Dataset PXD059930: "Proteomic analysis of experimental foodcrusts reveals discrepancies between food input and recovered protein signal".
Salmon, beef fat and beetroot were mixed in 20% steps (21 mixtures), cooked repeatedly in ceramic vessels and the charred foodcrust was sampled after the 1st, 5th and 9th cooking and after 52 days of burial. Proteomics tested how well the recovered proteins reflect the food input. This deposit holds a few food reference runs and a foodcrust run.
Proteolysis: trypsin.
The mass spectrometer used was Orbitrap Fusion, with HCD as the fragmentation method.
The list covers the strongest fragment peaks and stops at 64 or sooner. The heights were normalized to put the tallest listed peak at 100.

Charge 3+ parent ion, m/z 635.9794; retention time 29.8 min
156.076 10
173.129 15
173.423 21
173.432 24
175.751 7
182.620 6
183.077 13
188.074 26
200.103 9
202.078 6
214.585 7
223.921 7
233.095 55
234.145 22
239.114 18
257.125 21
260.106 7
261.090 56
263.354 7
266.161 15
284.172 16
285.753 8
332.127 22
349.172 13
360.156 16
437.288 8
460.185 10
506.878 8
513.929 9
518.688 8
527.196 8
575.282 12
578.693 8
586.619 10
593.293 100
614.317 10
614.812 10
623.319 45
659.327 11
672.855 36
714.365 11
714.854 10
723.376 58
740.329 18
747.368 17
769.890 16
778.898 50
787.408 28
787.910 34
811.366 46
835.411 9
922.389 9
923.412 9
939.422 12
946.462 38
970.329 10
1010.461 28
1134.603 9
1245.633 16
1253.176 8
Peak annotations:
723.376,y12++
778.898,y13-NH3++
623.319,y10++
672.855,y11++
787.910,y13++ iso1
787.408,y13++
1245.633,y10
284.172,y2
266.161,y2-H2O
614.812,y10-NH3++
614.317,y10-H2O++
Candidate sequences:
#1 GGSMQTVSSQFRENLHK - 90%
PTMs: none
Precursor error: +0.0 ppm
Cleavages seen: 5 of 16
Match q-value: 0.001
Observed mass: 1904.916 Da
Stretches of unproven order: G1-M4, S8-L15, H16-K17